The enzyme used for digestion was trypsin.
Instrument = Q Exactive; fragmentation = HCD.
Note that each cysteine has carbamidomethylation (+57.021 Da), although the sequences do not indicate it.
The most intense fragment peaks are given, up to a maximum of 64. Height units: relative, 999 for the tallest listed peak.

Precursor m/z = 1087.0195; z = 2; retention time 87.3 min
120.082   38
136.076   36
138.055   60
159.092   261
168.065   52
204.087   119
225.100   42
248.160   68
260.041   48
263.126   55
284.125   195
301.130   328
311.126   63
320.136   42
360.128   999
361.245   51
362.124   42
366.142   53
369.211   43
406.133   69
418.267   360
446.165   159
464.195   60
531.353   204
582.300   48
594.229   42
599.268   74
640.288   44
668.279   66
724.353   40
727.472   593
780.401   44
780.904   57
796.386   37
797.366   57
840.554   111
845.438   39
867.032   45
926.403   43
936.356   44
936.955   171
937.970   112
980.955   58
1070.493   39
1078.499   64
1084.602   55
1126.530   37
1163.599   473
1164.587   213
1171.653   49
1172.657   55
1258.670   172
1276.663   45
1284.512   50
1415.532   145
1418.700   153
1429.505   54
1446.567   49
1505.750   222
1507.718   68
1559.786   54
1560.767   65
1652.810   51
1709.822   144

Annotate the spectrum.
248.160 y2, 361.245 y3, 418.267 y4, 531.353 y5, 727.472 y7, 840.554 y8, 1171.653 y11, 1258.670 y12, 1418.700 y13, 1505.750 y14, 1652.810 y15, 1709.822 y16, 936.955 y17^2, 301.130 b2, 464.195 b3, 668.279 b5, 1446.567 b12, 640.288 a5, 1078.499 prec-17^2, 120.082 imm(F), 136.076 imm(Y), 159.092 imm(W), 1172.657 y11 13C

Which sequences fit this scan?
{"WNYGFSCSSDELPVLGLTK": "firm, 99%"}

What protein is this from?
Galectin-3-binding protein (LGALS3BP, Q08380), residues 490 to 508.

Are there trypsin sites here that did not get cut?
No missed cleavages.